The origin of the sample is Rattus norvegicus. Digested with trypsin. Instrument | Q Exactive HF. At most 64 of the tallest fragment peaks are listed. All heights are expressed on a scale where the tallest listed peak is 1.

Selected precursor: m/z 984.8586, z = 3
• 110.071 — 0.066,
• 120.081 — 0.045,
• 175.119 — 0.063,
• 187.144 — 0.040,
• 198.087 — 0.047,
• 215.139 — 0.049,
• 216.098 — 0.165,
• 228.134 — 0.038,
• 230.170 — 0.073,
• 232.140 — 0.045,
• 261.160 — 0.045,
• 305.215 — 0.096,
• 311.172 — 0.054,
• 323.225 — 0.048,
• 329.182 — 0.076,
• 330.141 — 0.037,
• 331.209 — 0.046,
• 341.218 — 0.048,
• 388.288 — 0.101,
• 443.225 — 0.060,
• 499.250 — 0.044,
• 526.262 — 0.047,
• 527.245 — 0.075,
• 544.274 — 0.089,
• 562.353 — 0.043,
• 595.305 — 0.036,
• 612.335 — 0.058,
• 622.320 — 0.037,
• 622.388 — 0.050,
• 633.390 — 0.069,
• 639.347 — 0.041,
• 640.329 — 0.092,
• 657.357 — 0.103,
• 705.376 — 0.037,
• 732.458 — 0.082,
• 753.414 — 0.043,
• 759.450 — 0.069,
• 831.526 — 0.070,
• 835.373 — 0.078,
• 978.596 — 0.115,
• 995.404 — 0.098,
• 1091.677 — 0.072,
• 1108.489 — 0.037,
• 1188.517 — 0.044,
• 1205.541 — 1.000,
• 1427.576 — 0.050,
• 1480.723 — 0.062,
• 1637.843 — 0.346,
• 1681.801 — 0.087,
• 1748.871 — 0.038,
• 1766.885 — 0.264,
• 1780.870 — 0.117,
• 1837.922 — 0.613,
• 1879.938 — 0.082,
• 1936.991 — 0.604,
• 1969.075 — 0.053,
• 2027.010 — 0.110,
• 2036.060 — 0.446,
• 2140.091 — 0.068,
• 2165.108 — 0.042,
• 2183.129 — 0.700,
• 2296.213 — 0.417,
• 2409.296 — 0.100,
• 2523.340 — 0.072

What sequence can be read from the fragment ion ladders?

The precursor sits at m/z 984.8586 with charge 3+, so the neutral mass is 2951.554 Da.

For the y series, read from the C-terminus and start from water plus a proton (19.018):
y1 175.119: +156.101 = R
y2 232.140: +57.021 = G
y3 331.209: +99.069 = V
y(n) 835.373: +504.164 = a gap that this step does not resolve
y(n) 995.404: +160.031 = C(+57.02)
y(n) 1108.489: +113.085 = L/I
y(n) 1205.541: +97.052 = P
y(n) 1637.843: +432.302 = K(+304.21)
y(n) 1766.885: +129.042 = E
y(n) 1837.922: +71.037 = A
y(n) 1936.991: +99.069 = V
y(n) 2036.060: +99.069 = V
y(n) 2183.129: +147.069 = F
y(n) 2296.213: +113.084 = L/I
y(n) 2409.296: +113.083 = L/I
y(n) 2523.340: +114.044 = N
Last y ion to whole peptide (MH+): 429.22 = a gap that this step does not resolve

b ladder from the N-terminus, baseline proton = 1.007:
b2 215.139: +214.132 = possibly L/I + T
b3 329.182: +114.043 = N
b5 544.274: +215.092 = possibly N + T, or Q + S
b6 657.357: +113.083 = L/I

b 329.182 plus y 2523.340 differs from the neutral mass plus two protons by 101.05 = T

Partial sequence: (214.132 Da)NTNLLFVVAEK(+304.21)PLC(+57.02)(504.164 Da)VGR. Mass does not tell L from I, so L stands for either.

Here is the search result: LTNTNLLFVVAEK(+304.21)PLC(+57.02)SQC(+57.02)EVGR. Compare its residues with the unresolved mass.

Gap 214.132 -> LT (214.132)
Gap 504.164 -> SQC(+57.02)E (504.164)
The whole peptide comes to 2951.553 Da, against 2951.554 measured.

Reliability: 99%
Assignments: y1 = 175.12 | y2 = 232.14 | y3 = 331.21 | y7 = 835.37 | y8 = 995.40 | y9 = 1108.49 | y10 = 1205.54 | y11 = 1637.84 | y12 = 1766.89 | y13 = 1837.92 | y14 = 1936.99 | y15 = 2036.06 | y16 = 2183.13 | y17 = 2296.21 | y18 = 2409.30 | y19 = 2523.34 | b2 = 215.14 | b3 = 329.18 | b5 = 544.27 | b6 = 657.36 | y4-NH3 = 443.23 | y10-NH3 = 1188.52 | y12-H2O = 1748.87 | y16-H2O = 2165.11 | b3-H2O = 311.17 | b5-H2O = 526.26 | b5-NH3 = 527.25 | b6-H2O = 639.35 | b6-NH3 = 640.33 | b7-NH3 = 753.41 | a2 = 187.14 | TN-H2O internal = 198.09 | TN internal = 216.10 | NL internal = 228.13 | LF internal = 261.16 | NTN internal = 330.14 | NLL internal = 341.22 | EK(+304.21) internal = 562.35 | AEK(+304.21) internal = 633.39 | VAEK(+304.21) internal = 732.46 | imm F = 120.08 | tag ion = 305.22